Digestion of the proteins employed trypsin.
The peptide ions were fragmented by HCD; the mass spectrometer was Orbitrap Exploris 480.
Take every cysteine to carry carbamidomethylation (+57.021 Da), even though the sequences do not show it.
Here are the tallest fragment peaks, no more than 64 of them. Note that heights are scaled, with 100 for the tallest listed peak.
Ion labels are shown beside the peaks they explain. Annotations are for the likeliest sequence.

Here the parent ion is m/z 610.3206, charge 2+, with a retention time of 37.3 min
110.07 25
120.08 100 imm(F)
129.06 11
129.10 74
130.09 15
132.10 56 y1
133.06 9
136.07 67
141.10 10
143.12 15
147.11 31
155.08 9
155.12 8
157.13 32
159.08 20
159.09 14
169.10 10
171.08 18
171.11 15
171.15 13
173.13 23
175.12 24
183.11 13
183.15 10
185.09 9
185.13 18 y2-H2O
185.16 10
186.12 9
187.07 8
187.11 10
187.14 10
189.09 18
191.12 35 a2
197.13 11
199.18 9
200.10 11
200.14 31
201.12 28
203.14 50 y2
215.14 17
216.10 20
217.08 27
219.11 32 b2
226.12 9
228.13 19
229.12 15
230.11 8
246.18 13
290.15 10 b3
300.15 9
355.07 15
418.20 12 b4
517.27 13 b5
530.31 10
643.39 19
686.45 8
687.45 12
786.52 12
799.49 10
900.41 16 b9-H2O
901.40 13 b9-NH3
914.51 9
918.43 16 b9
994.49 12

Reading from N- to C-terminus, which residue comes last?
Leucine or isoleucine [L/I].

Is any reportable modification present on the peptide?
The answer is no.

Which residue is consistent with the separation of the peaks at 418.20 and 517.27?
gap=99.07; residue=valine (V); residue mass=99.07

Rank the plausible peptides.
AFAQVEGNTVAL, high

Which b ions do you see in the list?
b2, b3, b4, b5 and b9.

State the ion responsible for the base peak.
You are looking at imm(F) at m/z 120.08, which corresponds to the immonium ion of phenylalanine.

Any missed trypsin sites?
There are none.